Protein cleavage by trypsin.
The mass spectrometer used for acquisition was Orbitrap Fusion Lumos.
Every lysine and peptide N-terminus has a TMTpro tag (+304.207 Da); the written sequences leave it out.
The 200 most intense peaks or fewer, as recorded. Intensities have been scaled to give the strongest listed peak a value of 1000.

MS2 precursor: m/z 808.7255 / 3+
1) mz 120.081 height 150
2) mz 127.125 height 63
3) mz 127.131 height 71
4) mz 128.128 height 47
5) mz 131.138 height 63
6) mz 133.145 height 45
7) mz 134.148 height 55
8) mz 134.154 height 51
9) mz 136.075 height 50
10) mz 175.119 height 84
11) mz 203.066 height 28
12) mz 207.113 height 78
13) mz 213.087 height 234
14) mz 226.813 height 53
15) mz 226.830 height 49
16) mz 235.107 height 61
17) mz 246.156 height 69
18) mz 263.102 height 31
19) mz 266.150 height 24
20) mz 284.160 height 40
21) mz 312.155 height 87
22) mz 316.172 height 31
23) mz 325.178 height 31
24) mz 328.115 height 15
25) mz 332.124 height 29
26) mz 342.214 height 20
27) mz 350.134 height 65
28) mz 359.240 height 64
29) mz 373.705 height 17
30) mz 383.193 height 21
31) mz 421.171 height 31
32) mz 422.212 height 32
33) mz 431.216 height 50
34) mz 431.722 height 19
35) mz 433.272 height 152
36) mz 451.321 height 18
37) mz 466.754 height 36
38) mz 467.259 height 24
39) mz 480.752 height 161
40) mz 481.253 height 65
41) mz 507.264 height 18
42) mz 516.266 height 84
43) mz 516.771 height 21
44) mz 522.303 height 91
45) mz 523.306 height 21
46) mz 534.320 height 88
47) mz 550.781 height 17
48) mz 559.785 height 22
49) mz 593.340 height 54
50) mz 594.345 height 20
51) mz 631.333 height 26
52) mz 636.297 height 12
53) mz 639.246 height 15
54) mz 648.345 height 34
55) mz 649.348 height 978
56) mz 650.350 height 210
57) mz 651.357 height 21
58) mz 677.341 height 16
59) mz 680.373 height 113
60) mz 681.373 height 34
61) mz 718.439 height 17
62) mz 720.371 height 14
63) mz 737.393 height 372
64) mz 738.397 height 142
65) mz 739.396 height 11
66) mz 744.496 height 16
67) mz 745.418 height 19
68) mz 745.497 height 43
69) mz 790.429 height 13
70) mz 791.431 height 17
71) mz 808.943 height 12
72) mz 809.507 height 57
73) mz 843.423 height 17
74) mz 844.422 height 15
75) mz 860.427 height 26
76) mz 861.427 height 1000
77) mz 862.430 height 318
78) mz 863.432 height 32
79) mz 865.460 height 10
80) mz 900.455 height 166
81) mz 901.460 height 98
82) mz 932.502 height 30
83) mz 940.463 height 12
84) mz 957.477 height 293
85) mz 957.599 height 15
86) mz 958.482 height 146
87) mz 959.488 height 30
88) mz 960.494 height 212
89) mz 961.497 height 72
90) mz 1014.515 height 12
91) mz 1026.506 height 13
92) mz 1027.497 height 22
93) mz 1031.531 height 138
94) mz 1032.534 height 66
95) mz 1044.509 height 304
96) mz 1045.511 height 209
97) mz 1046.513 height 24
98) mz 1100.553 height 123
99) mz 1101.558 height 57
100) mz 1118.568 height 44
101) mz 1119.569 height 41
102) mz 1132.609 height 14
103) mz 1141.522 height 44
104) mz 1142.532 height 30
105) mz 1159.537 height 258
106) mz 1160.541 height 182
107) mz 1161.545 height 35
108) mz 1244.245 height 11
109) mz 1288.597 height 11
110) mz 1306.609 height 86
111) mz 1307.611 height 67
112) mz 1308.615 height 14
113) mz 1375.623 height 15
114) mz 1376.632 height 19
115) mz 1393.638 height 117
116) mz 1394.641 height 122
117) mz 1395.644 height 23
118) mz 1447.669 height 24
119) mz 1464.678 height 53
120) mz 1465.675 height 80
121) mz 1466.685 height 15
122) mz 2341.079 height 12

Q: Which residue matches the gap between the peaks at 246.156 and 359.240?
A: The match is leucine or isoleucine (L/I): gap 113.084, residue mass 113.084.

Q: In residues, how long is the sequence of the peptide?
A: Residues: 20.

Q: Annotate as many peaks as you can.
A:
120.081 immonium F
127.125 reporter
127.131 reporter
128.128 reporter
131.138 reporter
133.145 reporter
134.148 reporter
134.154 reporter
136.075 immonium Y
175.119 y1
203.066 int(DS)
207.113 int(SF-CO)
213.087 int(DP)
235.107 int(SF)
246.156 y2
263.102 int(FD)
312.155 int(PDV)
328.115 int(DPD)
332.124 int(SFD-H2O)
342.214 y3-NH3
350.134 int(SFD)
359.240 y3
383.193 int(PDVA)
421.171 int(ASFD)
433.272 b1
522.303 y4
523.306 y4 13C
534.320 b2
593.340 y5
594.345 y5 13C
631.333 b3-H2O
649.348 b3
650.350 b3 13C
651.357 b3 13C2
680.373 y6
681.373 y6 13C
720.371 y7-NH3
737.393 y7
738.397 y7 13C
739.396 y7 13C2
843.423 b5-H2O
844.422 b5-H2O 13C
861.427 b5
862.430 b5 13C
863.432 b5 13C2
900.455 y8
901.460 y8 13C
932.502 a6
957.477 y9
958.482 y9 13C
959.488 y9 13C2
960.494 b6
961.497 b6 13C
1014.515 b7-NH3
1026.506 y10-H2O
1031.531 b7
1032.534 b7 13C
1044.509 y10
1045.511 y10 13C
1046.513 y10 13C2
1100.553 b8-H2O
1101.558 b8-H2O 13C
1118.568 b8
1119.569 b8 13C
1141.522 y11-H2O
1142.532 y11-H2O 13C
1159.537 y11
1160.541 y11 13C
1161.545 y11 13C2
1288.597 y12-H2O
1306.609 y12
1307.611 y12 13C
1308.615 y12 13C2
1375.623 y13-H2O
1376.632 y13-H2O 13C
1393.638 y13
1394.641 y13 13C
1395.644 y13 13C2
1464.678 y14
1465.675 y14 13C
1466.685 y14 13C2

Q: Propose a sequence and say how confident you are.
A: QTDPDVASFDSGYGSAYLAR
Probability correct: 99%

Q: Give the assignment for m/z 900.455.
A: The peak at m/z 900.455 is the ion y8, which here means the last 8 residues (YGSAYLAR), charge 1+.

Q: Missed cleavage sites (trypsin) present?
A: None present.

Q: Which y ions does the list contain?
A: y1, y2, y3, y4, y5, y6, y7, y8, y9, y10, y11, y12, y13 and y14.